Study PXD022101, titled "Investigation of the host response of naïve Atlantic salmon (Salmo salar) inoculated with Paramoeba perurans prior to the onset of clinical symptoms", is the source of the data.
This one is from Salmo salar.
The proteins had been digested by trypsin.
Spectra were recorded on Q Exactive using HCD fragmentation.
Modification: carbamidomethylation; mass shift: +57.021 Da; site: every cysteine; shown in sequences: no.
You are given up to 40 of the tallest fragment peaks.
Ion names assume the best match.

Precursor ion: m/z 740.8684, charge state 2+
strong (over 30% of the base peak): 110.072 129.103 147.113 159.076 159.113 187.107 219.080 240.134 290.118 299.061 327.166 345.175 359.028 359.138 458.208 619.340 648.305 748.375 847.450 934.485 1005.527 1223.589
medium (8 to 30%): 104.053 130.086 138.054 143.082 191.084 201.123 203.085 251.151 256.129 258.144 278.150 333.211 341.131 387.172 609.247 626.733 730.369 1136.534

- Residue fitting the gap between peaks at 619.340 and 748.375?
  The two peaks differ by 129.035; this matches glutamate (E), residue mass 129.043.

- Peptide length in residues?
  15 residues in total.

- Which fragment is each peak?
  147.113,y_1+ +K
333.211,y_3+ +SV
619.340,y_6+ +GTQ
748.375,y_7+ +E
847.450,y_8+ +V
934.485,y_9+ +S
1005.527,y_10+ +A
1223.589,y_12+ +SM
159.076,b_2+ +AS
258.144,b_3+ +V
345.175,b_4+ +S
129.103,y_1-H2O+
130.086,y_1-NH3+
730.369,y_7-H2O+
240.134,b_3-H2O+
327.166,b_4-H2O+
458.208,b_5-H2O+
159.113,internal SV-CO
187.107,internal SV
191.084,internal SM-CO
203.085,internal MA
219.080,internal SM
290.118,internal SMA
104.053,Imm-M

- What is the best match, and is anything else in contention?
  ASVSMASVEGTQSVK
Confidence in the match: confident
Lower-ranked matches: none

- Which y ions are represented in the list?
  y1, y3, y6, y7, y8, y9, y10 and y12.

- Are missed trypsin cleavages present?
  There are none.

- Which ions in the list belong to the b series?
  b2, b3 and b4.

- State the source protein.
  Complement C4 (LOC106612870, A0A1S3T028), residues 391 to 405.